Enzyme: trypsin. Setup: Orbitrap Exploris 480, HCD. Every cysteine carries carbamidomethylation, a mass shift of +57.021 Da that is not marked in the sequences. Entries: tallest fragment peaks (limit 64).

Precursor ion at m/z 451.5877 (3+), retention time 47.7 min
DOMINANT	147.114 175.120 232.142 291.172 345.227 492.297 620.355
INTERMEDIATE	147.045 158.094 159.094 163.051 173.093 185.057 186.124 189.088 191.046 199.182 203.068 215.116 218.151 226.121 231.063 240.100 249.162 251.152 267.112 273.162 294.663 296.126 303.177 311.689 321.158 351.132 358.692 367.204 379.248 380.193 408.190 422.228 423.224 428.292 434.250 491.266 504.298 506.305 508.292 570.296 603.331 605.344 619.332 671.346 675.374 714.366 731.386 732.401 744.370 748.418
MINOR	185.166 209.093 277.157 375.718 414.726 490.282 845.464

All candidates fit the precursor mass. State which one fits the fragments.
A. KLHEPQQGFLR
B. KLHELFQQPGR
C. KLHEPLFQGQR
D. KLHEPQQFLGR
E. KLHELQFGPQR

D, sequence KLHEPQQFLGR.

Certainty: 99%
Peak identities: 158.094 [y(1)-17]; 175.120 [y(1)]; 215.116 [y(2)-17]; 226.121 [int(PQ)]; 232.142 [y(2)]; 251.152 [int(LH)]; 267.112 [int(HE)]; 294.663 [b(5)-17^2+]; 303.177 [b(5)^2+]; 345.227 [y(3)]; 358.692 [b(6)-17^2+]; 367.204 [b(6)^2+]; 379.248 [b(3)]; 380.193 [int(LHE)]; 414.726 [y(7)-17^2+]; 422.228 [b(7)-18^2+]; 490.282 [b(4)-18]; 491.266 [b(4)-17]; 492.297 [y(4)]; 508.292 [b(4)]; 603.331 [y(5)-17]; 605.344 [b(5)]; 620.355 [y(5)]; 731.386 [y(6)-17]; 748.418 [y(6)]; 845.464 [y(7)]